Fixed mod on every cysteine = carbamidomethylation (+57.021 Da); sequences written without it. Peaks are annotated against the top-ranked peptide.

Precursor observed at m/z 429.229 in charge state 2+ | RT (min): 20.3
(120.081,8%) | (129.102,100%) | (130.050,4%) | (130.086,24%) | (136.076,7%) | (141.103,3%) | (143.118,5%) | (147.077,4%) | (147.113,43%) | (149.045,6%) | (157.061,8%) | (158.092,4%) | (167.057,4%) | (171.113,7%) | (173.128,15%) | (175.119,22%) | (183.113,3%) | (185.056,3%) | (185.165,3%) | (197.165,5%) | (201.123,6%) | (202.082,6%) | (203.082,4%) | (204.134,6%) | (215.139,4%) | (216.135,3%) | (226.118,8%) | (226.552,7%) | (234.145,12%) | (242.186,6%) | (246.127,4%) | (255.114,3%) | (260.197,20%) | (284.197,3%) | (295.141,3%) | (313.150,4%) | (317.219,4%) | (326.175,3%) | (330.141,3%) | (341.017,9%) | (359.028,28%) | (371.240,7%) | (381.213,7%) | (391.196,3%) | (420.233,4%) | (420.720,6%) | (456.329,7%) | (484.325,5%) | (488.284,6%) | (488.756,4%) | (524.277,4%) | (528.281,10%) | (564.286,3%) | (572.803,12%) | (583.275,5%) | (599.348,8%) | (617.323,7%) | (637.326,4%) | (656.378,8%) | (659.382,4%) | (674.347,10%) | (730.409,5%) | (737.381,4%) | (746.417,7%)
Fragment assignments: 129.102 = y1-H2O, 147.113 = y1, 130.086 = y1-NH3, 234.145 = y2, 528.281 = y4, 656.378 = y5, 120.081 = imm. F, 381.213 = y3, 420.720 = p-NH3(2+), 202.082 = b2, 313.150 = b3-NH3, 216.135 = y2-H2O, 185.056 = b2-NH3
Candidate peptides:
  SNKFFSK (secure)
PTMs: none | Monoisotopic mass: 856.4443 Da | Source protein: Dihydroorotase-like cyclic amidohydrolase (Ferpe_0838, H9UBR1) | Taxon: Fervidobacterium pennivorans | Precursor neutral mass: 856.443 Da | Cleavage: one end was not made by the enzyme | Residues the ladder does not order: S1-N2

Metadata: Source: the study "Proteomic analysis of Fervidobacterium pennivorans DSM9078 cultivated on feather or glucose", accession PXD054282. Species sampled: Fervidobacterium pennivorans DSM 9078. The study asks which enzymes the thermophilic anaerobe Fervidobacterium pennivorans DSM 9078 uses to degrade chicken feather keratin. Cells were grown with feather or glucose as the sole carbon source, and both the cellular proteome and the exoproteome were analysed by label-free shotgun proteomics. Cleaved with trypsin. Data acquired on Orbitrap Exploris 480.